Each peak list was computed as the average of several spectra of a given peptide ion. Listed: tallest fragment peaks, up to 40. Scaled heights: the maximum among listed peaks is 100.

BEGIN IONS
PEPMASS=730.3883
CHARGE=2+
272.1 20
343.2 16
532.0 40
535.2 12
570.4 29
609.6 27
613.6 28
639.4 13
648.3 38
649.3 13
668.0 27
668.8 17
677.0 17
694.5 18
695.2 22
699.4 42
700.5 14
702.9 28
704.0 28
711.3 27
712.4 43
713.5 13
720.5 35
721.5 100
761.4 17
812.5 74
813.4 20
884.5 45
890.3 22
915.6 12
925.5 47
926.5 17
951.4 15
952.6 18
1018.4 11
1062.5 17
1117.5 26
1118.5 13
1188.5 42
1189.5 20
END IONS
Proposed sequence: AYYHLLEQVAPR 99%
Mods: none
Cleavages seen: 10 of 11
Interpreted peaks:
- prec-H2O++, 721.5
- y(7), 812.5
- y(8), 925.5
- y(6), 699.4
- b(10), 1188.5
- y(9)++, 532.0
- b(5), 648.3
- y(5), 570.4
- y(10)++, 613.6
- b(9), 1117.5
- y(11)++, 695.2
- b(7), 890.3
- b(10) M+1, 1189.5
- y(7) M+1, 813.4
- y(2), 272.1
- y(8) M+1, 926.5
- y(9), 1062.5
- b(6), 761.4
- y(3), 343.2
- y(6) M+1, 700.5
- b(5) M+1, 649.3
- b(9) M+1, 1118.5
- b(4), 535.2
- b(8), 1018.4

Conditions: Sampled organism(s): Rattus norvegicus. How were the ions fragmented? By CID. Fragment tolerance: 0.5 m/z.